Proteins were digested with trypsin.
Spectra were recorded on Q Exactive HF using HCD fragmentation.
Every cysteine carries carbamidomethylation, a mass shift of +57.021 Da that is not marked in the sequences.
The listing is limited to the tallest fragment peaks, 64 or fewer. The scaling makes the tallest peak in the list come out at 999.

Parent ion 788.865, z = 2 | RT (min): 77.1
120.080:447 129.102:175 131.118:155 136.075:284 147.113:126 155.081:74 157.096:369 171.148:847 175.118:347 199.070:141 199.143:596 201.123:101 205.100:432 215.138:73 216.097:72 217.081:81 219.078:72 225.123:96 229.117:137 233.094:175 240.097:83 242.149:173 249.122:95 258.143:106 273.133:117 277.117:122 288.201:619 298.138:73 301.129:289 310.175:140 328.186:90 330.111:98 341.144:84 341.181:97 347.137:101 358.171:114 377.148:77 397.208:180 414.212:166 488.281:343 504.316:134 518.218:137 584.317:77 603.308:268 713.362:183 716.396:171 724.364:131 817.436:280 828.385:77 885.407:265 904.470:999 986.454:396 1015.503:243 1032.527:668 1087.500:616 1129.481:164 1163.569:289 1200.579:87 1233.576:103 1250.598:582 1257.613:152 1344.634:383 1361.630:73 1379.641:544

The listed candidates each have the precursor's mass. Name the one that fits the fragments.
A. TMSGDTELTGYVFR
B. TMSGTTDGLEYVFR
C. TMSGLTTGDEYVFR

The answer is C.

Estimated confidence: 0.99
Annotated peaks: 120.080 -> Imm-F, 136.075 -> Imm-Y, 175.118 -> y1, 205.100 -> a2, 233.094 -> b2, 258.143 -> int SGL, 377.148 -> b4, 584.317 -> y4, 713.362 -> y5, 828.385 -> y6, 885.407 -> y7, 986.454 -> y8, 1087.500 -> y9, 1200.579 -> y10, 1257.613 -> y11, 1344.634 -> y12